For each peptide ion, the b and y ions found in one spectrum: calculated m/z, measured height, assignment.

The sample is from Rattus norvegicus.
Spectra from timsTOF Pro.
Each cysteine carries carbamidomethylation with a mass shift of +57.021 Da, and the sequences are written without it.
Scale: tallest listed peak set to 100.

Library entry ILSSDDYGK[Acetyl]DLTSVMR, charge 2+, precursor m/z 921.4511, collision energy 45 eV
[
{227.175, 44} [b2],
{306.159, 53} [y2],
{314.207, 95} [b3],
{405.228, 50} [y3],
{492.260, 44} [y4],
{516.266, 20} [b5],
{593.308, 78} [y5],
{631.293, 16} [b6],
{706.392, 42} [y6],
{794.357, 33} [b7],
{821.419, 100} [y7],
{991.524, 58} [y8],
{1021.484, 27} [b9],
{1048.546, 56} [y9],
{1136.511, 54} [b10],
{1211.609, 89} [y10],
{1326.636, 43} [y11],
{1528.695, 38} [y13],
{1536.743, 9} [b14],
{1615.727, 66} [y14]
]

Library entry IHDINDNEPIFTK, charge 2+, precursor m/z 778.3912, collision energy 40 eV
[
{251.150, 82} [b2],
{366.177, 100} [b3],
{395.229, 31} [y3],
{479.261, 40} [b4],
{593.304, 48} [b5],
{605.366, 81} [y5],
{708.331, 28} [b6],
{734.408, 48} [y6],
{848.451, 27} [y7],
{1077.521, 68} [y9],
{1161.553, 37} [b10],
{1190.605, 30} [y10],
{1305.632, 58} [y11]
]

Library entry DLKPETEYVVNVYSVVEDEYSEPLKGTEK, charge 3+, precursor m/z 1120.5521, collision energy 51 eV
[
{357.213, 100} [b3],
{454.266, 45} [b4],
{538.269, 72} [b9^2],
{562.320, 84} [y5],
{640.822, 70} [y11^2],
{644.825, 83} [b11^2],
{762.857, 10} [y13^2],
{772.456, 33} [y7],
{812.391, 96} [y14^2],
{813.399, 77} [b7],
{861.925, 82} [y15^2],
{901.499, 17} [y8],
{905.441, 85} [y16^2],
{976.462, 42} [b8],
{988.531, 36} [y9],
{1075.531, 65} [b9],
{1143.063, 62} [y20^2],
{1174.599, 36} [b10],
{1280.637, 32} [y11],
{1288.642, 50} [b11],
{1389.174, 35} [y24^2],
{1502.222, 66} [y26^2]
]

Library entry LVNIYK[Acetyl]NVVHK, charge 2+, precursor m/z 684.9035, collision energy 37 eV
[
{213.160, 56} [b2],
{284.172, 28} [y2],
{327.203, 100} [b3],
{383.240, 52} [y3],
{440.287, 49} [b4],
{482.309, 23} [y4],
{596.352, 49} [y5],
{603.350, 6} [b5],
{766.457, 83} [y6],
{773.456, 40} [b6],
{929.520, 83} [y7],
{986.567, 30} [b8],
{1042.604, 47} [y8],
{1156.647, 39} [y9],
{1255.716, 36} [y10]
]

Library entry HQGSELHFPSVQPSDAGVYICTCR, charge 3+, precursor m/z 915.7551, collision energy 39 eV
[
{436.197, 50} [y3],
{560.762, 23} [b10^2],
{674.326, 100} [b12^2],
{699.811, 45} [y12^2],
{709.312, 37} [y5],
{789.364, 37} [b7],
{859.400, 33} [b16^2],
{872.375, 23} [y6],
{905.417, 52} [y16^2],
{936.432, 32} [b8],
{937.445, 17} [b18^2],
{1018.977, 37} [b19^2],
{1099.502, 38} [y9],
{1104.022, 36} [y19^2],
{1155.534, 19} [b21^2],
{1286.073, 24} [b23^2],
{1347.644, 14} [b12]
]

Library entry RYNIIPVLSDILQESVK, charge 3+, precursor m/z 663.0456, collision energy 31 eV
[
{330.695, 29} [b5^2],
{379.221, 50} [b6^2],
{434.215, 25} [b3],
{462.256, 24} [y4],
{485.298, 28} [b8^2],
{528.814, 45} [b9^2],
{547.299, 78} [b4],
{566.316, 88} [y10^2],
{590.314, 36} [y5],
{660.383, 100} [b5],
{664.377, 45} [y12^2],
{699.411, 27} [b12^2],
{703.398, 24} [y6],
{816.483, 32} [y7],
{856.504, 71} [b7],
{931.509, 43} [y8],
{969.588, 11} [b8],
{1018.542, 40} [y9],
{1327.747, 19} [y12]
]